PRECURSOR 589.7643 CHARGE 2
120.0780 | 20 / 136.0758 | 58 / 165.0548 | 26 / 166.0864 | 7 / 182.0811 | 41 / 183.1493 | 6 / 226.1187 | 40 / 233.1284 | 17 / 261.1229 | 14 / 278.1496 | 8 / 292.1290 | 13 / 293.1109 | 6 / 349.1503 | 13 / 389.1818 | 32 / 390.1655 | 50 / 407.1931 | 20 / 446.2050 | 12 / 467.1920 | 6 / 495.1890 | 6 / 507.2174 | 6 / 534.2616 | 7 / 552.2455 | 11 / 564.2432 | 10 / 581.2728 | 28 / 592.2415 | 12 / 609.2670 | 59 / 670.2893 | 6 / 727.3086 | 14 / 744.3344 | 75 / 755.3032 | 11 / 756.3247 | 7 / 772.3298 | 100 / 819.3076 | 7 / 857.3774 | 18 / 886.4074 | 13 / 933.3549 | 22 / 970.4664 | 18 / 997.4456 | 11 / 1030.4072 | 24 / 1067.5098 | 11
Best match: YPYQGYPQY, 99%
PTMs: none; Elemental formula: C58H71N11O16; Monoisotopic mass: 1177.5080 Da; Precursor error: +5.1 ppm; Share of listed intensity explained: 72%; Bond coverage: 5 of 8; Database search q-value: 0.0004; Protein match: Cysteine-rich and transmembrane domain-containing protein 1 (CYSTM1, Q9H1C7); Organism: Homo sapiens; Residues the ladder does not order: Y1-P2, Y3-Q4, P7-Q8
Ion assignments: b6 (772.3298), a6 (744.3344), b5 (609.2670), immonium Y (136.0758), y3-NH3 (390.1655), y1 (182.0811), PQ internal (226.1187), y3-H2O (389.1818), a5 (581.2728), y3 (407.1931), a2 (233.1284), b2 (261.1229), YQG internal (349.1503), y2-H2O (292.1290), b5-NH3 (592.2415), PYQG internal (446.2050), b6-NH3 (755.3032), b8 (997.4456), b4 (552.2455), y2-NH3 (293.1109)

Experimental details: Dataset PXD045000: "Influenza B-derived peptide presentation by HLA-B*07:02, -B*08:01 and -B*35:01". Organism: Homo sapiens. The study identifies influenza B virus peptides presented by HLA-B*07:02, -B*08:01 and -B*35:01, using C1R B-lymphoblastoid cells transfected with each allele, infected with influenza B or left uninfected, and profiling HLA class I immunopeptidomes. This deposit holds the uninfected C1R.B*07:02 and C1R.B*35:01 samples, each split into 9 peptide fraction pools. The experiment did not involve protease digestion of the sample. Analysis was carried out on Q Exactive.